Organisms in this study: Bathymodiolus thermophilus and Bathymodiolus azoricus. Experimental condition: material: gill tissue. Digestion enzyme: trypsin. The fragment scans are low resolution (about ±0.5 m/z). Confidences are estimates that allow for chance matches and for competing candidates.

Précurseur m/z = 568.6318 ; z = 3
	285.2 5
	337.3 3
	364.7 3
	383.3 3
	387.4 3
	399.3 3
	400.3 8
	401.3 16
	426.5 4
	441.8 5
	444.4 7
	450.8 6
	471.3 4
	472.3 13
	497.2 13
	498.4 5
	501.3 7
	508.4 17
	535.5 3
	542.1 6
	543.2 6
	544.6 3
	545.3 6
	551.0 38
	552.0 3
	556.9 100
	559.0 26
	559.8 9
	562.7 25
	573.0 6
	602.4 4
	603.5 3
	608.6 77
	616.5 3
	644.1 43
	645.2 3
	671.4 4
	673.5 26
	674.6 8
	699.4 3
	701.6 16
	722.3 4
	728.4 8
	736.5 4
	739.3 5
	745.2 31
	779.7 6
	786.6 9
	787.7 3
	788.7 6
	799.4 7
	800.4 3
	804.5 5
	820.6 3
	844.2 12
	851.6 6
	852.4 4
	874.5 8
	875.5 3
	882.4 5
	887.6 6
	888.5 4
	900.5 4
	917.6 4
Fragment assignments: 501.3 = y4 | 673.5 = y6 +GD | 786.6 = y7 +L | 887.6 = y8 +T | 508.4 = y10++ +GA | 608.6 = y12++ +AE | 644.1 = y13++ +A | 701.6 = y14++ +D | 745.2 = y15++ +S | 497.2 = y15+++ | 472.3 = b5-NH3 | 562.7 = prec-H2O+++ | 674.6 = y6 13C | 787.7 = y7 13C | 888.5 = y8 13C
Proposed peptide: QSSDAAEGATLGDLLKK
ID confidence: 0.99
Alternative assignments: -
Mods: none; Formula: C71H122N20O28; Calculated mass: 1702.8737 Da; Precursor mass error: -0.1 ppm; Stretches of unproven order: Q1-S2, A6-E7, G8-A9, G12-D13, L14-K17